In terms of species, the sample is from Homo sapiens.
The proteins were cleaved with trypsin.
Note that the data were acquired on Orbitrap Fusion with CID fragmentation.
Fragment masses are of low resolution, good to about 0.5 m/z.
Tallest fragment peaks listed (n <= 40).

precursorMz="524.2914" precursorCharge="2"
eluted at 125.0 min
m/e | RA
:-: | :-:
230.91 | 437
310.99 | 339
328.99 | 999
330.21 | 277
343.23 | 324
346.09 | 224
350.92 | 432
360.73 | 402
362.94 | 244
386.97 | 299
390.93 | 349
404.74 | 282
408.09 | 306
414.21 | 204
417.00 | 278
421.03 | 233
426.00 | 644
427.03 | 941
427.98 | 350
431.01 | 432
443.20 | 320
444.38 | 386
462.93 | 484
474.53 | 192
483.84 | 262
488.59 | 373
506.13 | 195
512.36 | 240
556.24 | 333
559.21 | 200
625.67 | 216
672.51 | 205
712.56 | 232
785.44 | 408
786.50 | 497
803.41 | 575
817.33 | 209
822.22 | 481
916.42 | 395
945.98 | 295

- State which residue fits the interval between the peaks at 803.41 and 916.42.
  With a residue mass of 113.08, leucine or isoleucine (L/I) matches the gap of 113.01.

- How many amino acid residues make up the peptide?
  9 residues in total.

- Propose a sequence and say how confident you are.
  {"TEVILSC[Carbamidomethyl]LL": "99%"}

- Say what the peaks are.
  230.91 = b_2, 443.20 = b_4, 556.24 = b_5, 803.41 = b_7, 817.33 = y_7, 916.42 = b_8

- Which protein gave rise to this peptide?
  THO complex subunit 2 (THOC2, Q8NI27), residues 476 to 484.

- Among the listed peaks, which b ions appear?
  b2, b4, b5, b7 and b8.

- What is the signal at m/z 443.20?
  m/z 443.20 is b_4: the first 4 residues (TEVI), charge 1+.

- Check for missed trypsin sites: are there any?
  No, none.